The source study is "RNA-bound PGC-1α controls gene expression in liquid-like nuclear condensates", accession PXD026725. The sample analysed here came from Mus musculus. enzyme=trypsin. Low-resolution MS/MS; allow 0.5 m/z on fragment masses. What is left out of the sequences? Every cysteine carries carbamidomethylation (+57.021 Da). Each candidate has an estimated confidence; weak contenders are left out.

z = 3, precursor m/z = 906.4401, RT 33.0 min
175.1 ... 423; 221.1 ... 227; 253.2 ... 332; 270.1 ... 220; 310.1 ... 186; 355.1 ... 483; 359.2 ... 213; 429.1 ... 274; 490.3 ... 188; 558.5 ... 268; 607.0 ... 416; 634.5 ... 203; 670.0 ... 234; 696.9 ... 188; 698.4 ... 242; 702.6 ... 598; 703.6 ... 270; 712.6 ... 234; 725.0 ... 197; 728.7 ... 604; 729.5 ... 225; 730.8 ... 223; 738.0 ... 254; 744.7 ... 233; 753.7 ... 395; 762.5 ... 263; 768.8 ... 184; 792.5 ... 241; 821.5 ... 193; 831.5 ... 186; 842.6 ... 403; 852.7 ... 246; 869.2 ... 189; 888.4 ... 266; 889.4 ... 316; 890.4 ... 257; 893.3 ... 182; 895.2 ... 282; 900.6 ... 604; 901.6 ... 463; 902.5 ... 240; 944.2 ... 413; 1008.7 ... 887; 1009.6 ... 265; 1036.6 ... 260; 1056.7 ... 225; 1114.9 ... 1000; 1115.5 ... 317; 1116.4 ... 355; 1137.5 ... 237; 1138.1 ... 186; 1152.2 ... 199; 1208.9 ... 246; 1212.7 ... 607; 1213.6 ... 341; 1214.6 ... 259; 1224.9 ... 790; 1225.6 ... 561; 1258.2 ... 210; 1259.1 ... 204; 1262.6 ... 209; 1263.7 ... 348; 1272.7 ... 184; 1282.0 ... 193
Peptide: LRGYPDETNSESRPPQQSCVLQR
Confidence in the match: very strong
Chemical formula: C112H181N37O40S; Mass error: -0.1 ppm; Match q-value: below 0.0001; Organism: Mus musculus; Residues the ladder does not order: L1-R2, G3-Y4, P5-D6, N9-E11, S12-R13, P15-Q17, S18-Q22
Marked peaks:
175.1 ... 423 "y1"; 221.1 ... 227 "?"; 253.2 ... 332 "b2-17"; 270.1 ... 220 "b2"; 310.1 ... 186 "b3-17"; 355.1 ... 483 "?"; 359.2 ... 213 "?"; 429.1 ... 274 "?"; 490.3 ... 188 "b4"; 558.5 ... 268 "?"; 607.0 ... 416 "y10^2+"; 634.5 ... 203 "?"; 670.0 ... 234 "?"; 696.9 ... 188 "?"; 698.4 ... 242 "?"; 702.6 ... 598 "b6"; 703.6 ... 270 "b6 13C"; 712.6 ... 234 "?"; 725.0 ... 197 "?"; 728.7 ... 604 "y12^2+"; 729.5 ... 225 "?"; 730.8 ... 223 "?"; 738.0 ... 254 "?"; 744.7 ... 233 "?"; 753.7 ... 395 "b13^2+"; 762.5 ... 263 "y6"; 768.8 ... 184 "?"; 792.5 ... 241 "?"; 821.5 ... 193 "?"; 831.5 ... 186 "b7"; 842.6 ... 403 "?"; 852.7 ... 246 "?"; 869.2 ... 189 "?"; 888.4 ... 266 "?"; 889.4 ... 316 "?"; 890.4 ... 257 "?"; 893.3 ... 182 "y15^2+"; 895.2 ... 282 "?"; 900.6 ... 604 "prec-18^3+"; 901.6 ... 463 "?"; 902.5 ... 240 "?"; 944.2 ... 413 "y16^2+"; 1008.7 ... 887 "y17^2+"; 1009.6 ... 265 "?"; 1036.6 ... 260 "?"; 1056.7 ... 225 "?"; 1114.9 ... 1000 "y19^2+"; 1115.5 ... 317 "y9"; 1116.4 ... 355 "?"; 1137.5 ... 237 "?"; 1138.1 ... 186 "?"; 1152.2 ... 199 "?"; 1208.9 ... 246 "?"; 1212.7 ... 607 "y10"; 1213.6 ... 341 "y10 13C"; 1214.6 ... 259 "?"; 1224.9 ... 790 "y21^2+"; 1225.6 ... 561 "?"; 1258.2 ... 210 "?"; 1259.1 ... 204 "?"; 1262.6 ... 209 "b11"; 1263.7 ... 348 "?"; 1272.7 ... 184 "?"; 1282.0 ... 193 "?"